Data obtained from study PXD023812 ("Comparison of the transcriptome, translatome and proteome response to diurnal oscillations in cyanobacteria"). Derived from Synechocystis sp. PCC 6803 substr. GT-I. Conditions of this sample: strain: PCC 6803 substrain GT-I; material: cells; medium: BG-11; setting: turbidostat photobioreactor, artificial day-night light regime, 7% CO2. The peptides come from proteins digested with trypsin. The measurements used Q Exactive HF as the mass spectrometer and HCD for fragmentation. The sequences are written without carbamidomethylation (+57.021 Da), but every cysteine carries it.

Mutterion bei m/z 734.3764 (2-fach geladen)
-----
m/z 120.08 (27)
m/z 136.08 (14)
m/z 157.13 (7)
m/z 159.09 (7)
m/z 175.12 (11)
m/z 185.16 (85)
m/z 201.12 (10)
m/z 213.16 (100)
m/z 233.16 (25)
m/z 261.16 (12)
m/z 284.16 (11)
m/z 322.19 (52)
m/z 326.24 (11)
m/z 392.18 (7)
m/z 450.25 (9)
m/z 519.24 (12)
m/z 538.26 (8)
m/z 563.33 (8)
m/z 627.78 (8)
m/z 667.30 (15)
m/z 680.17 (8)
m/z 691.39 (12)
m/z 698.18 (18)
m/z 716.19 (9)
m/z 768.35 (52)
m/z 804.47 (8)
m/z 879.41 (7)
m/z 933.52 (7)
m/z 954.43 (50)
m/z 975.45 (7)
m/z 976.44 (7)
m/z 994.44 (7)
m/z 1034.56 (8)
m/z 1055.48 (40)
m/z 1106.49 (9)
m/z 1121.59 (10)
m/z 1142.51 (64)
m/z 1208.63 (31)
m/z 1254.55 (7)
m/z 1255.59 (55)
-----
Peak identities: 120.08 F immonium; 159.09 W immonium; 175.12 y1; 185.16 a2; 201.12 internal-LS; 213.16 b2; 322.19 y2; 326.24 b3; 519.24 y8-H2O++; 538.26 y4; 667.30 y5; 768.35 y6; 954.43 y7; 1055.48 y8; 1142.51 y9; 1255.59 y10
Top hit: LVLSTWTETDFR, near certain
Formula: C67H102N16O21
Matched intensity: 70%
Bonds covered: 9 of 11
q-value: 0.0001
Source protein: Cytochrome b6-f complex iron-sulfur subunit 2 (petC2, P26290)
Species: Synechocystis sp.
Measured neutral mass: 1466.738 Da
Residues whose order the peaks leave open: L1-V2, T9-D10